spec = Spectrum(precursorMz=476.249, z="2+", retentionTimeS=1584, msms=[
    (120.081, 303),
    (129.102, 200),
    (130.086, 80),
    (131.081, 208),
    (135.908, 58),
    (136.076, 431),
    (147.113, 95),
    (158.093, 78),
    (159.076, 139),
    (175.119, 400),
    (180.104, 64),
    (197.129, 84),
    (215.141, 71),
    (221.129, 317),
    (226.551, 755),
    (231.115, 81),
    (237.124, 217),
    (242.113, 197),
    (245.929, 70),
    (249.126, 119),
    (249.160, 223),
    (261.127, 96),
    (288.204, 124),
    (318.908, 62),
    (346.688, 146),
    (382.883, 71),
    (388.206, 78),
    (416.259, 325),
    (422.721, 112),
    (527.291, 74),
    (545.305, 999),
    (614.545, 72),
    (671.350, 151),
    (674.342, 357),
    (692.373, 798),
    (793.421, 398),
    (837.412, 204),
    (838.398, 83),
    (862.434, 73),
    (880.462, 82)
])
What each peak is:
| m/z | ion |
|---|---|
| 175.119 | y1 +R |
| 288.204 | y2 +I |
| 416.259 | y3 +Q |
| 545.305 | y4 +E |
| 692.373 | y5 +F |
| 346.688 | y5^2 |
| 793.421 | y6 +T |
| 159.076 | b2 +AS |
| 158.093 | y1-17 |
| 527.291 | y4-18 |
| 388.206 | y6-18^2 |
| 242.113 | b3-18 |
| 131.081 | a2 |
| 221.129 | internal TF-28 |
| 231.115 | internal TF-18 |
| 249.126 | internal TF |
| 120.081 | immonium F |
Top candidate: ASTFEQIR
Conf.: secure
Modified residues: none; Measured neutral mass: 950.483 Da

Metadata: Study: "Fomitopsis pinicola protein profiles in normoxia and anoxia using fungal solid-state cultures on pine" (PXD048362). Material from Fomitopsis pinicola was analysed. Digestion: trypsin. Instrument: Orbitrap Exploris 480.